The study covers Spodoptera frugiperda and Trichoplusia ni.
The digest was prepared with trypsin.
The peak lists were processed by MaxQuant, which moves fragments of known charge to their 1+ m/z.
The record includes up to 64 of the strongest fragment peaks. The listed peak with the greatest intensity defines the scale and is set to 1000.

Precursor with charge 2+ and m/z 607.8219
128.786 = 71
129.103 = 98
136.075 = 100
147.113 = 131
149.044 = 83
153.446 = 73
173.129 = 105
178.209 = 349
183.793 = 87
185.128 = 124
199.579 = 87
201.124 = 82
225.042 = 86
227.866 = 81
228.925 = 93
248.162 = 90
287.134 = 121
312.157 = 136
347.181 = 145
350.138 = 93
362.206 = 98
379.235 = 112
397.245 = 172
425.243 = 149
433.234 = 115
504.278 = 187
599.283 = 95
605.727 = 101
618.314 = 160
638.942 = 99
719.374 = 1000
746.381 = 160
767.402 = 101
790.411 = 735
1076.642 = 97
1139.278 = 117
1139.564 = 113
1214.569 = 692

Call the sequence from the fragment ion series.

Precursor at m/z 607.8219 and 2+, hence neutral mass 1213.629 Da.

The y series goes from the C-terminus, and its starting value is water plus a proton (19.018):
y1 147.113: +128.095 = K
y2 248.162: +101.049 = T
y3 362.206: +114.044 = N
y5 504.278: +142.072 = maybe A + A
y6 618.314: +114.036 = N
y7 719.374: +101.060 = T
y8 790.411: +71.037 = A
From the last y ion to the whole peptide (MH+): 424.23 = a gap, left open

The b series is read from the N-terminus and starts from a proton (1.007):
b 312.157: +311.150 = a gap, left open
b 425.243: +113.086 = L/I

What the steps support is <311.150>LATN<142.072>NTK; they leave the rest open. Leu and Ile weigh the same, so both are written L.

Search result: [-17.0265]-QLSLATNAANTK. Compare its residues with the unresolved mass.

[-17.0265]-QLS accounts for the 311.150 gap (calc. 311.148).
AA accounts for the 142.072 gap (calc. 142.074).
The peptide's calculated mass is 1213.630 Da.

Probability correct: 0.99
Assignments: 147.11 y1 | 248.16 y2 | 362.21 y3 | 504.28 y5 | 618.31 y6 | 719.37 y7 | 790.41 y8 | 312.16 b3 | 425.24 b4 | 129.10 y1-H2O | 397.25 a4 | 173.13 int. LS-CO | 185.13 int. LA | 201.12 int. LS